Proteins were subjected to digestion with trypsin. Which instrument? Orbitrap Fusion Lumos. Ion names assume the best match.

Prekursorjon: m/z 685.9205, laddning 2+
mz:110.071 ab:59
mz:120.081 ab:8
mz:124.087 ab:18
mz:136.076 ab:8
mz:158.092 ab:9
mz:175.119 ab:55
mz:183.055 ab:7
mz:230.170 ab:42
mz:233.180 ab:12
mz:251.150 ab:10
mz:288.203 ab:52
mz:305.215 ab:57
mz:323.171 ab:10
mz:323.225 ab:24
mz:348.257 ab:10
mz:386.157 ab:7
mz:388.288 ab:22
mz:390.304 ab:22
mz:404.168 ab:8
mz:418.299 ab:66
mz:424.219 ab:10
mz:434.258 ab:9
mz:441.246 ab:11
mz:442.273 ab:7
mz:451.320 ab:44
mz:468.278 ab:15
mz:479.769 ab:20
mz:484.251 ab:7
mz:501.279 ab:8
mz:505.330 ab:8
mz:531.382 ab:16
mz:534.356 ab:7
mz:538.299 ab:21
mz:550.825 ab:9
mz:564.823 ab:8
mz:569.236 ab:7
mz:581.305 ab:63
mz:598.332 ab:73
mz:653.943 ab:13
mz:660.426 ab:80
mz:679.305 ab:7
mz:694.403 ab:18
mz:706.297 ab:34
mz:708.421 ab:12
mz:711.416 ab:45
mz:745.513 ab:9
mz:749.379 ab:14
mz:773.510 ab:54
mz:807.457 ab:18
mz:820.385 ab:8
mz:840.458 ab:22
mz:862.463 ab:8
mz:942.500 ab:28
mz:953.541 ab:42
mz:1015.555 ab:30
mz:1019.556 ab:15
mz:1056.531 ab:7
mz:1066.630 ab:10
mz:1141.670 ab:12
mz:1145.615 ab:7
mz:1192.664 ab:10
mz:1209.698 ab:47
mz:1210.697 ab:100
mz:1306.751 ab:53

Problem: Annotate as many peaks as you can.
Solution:
| m/z | ion |
|---|---|
| 175.119 | y1 +R |
| 501.279 | y4 +PQT |
| 598.332 | y5 +P |
| 711.416 | y6 +I |
| 840.458 | y7 +E |
| 953.541 | y8 +L |
| 418.299 | b1 +[+304.2071]-L |
| 531.382 | b2 +L |
| 660.426 | b3 +E |
| 773.510 | b4 +I |
| 158.092 | y1-NH3 |
| 484.251 | y4-NH3 |
| 581.305 | y5-NH3 |
| 390.304 | a1 |
| 745.513 | a4 |
| 323.171 | PPQ internal |
| 424.219 | PPQT internal |
| 305.215 | intact tag |

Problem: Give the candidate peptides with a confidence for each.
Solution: [+304.2071]-LLEIPPQTR 99%

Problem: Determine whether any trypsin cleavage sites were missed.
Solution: No missed cleavages.

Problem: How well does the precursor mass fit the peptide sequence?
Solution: Calculated m/z: 685.9200; error: +0.8 ppm.